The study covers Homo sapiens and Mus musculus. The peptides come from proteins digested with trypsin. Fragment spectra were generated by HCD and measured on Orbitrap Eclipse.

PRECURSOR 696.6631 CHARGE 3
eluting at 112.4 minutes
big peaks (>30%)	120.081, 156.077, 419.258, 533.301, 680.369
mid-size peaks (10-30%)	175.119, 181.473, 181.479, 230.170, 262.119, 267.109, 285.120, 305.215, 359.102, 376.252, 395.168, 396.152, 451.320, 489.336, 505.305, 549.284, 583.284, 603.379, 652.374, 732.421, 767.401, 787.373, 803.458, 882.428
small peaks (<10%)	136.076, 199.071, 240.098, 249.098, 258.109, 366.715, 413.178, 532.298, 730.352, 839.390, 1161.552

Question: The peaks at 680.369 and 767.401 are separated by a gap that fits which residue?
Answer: Delta = 87.032; match: serine (S) (residue mass 87.032).

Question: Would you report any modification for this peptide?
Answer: Modified: yes (a TMTpro tag on the N-terminus).

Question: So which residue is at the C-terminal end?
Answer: The residue is histidine (H).

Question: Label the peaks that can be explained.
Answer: 156.077: y1 +H | 285.120: y2 +E | 413.178: y3 +Q | 583.284: y5 +GI | 730.352: y6 +F | 787.373: y7 +G | 419.258: b1 +[TMTpro]-N | 533.301: b2 +N | 680.369: b3 +F | 767.401: b4 +S | 882.428: b5 +D | 267.109: y2-18 | 395.168: y3-18 | 396.152: y3-17 | 505.305: a2 | 652.374: a3 | 240.098: internal-QE-18 | 258.109: internal-QE | 262.119: internal-NF | 120.081: immonium F | 305.215: cleaved tag

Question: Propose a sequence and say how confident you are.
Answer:
* [TMTpro]-NNFSDTGNFGFGIQEH (confidence 0.99)

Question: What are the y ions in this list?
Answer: y1, y2, y3, y5, y6 and y7.